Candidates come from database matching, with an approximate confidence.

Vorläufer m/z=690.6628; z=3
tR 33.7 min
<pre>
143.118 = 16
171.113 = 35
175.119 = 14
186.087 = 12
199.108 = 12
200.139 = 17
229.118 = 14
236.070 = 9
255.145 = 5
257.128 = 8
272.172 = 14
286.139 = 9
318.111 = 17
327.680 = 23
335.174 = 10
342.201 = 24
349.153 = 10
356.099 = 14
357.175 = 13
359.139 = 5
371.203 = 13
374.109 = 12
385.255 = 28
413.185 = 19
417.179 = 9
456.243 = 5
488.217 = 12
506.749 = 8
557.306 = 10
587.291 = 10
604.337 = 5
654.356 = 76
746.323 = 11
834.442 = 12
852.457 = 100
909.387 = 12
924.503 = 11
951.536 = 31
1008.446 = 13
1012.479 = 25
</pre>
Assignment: VAMDAVANASQC(+57.02)PTPGDLPR
Match confidence: 0.99
Other candidates: none
Modified residues: carbamidomethylation on C12
Formula: C85H140N26O30S2
Calculated mass: 2068.9670 Da
Bonds covered: 11 of 19
Order not shown by the fragments: V1-A2, M3-D4, A7-Q11, P13-T14, G16-D17
Labelled peaks: y1 (175.119), y2 (272.172), y3 (385.255), y5 (557.306), y6 (654.356), y6++ (327.680), y8 (852.457), y9 (1012.479), y9++ (506.749), b2 (171.113), b4 (417.179), b5 (488.217), b6 (587.291), y2-NH3 (255.145), y8-H2O (834.442), a2 (143.118), int AN (186.087), int PT (199.108), int DL (229.118), int DAV (286.139), int AMD (318.111), int DAVA (357.175), int C(+57.02)PT (359.139)

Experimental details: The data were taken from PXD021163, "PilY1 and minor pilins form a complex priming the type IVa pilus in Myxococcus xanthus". The material is from Myxococcus xanthus DK 1622. The study asks how PilY1 and four minor pilins contribute to type IVa pilus extension in Myxococcus xanthus. Label-free proteomics was used on whole-cell extracts of cells grown on CTT agar and on pull-downs of tagged PilY1.3 or PilW3 against tagged GFP controls, to find interaction partners within the pilus machine. Experimental condition: strain: DK1622 derivative. Digest: trypsin. The mass spectrometer was Q Exactive.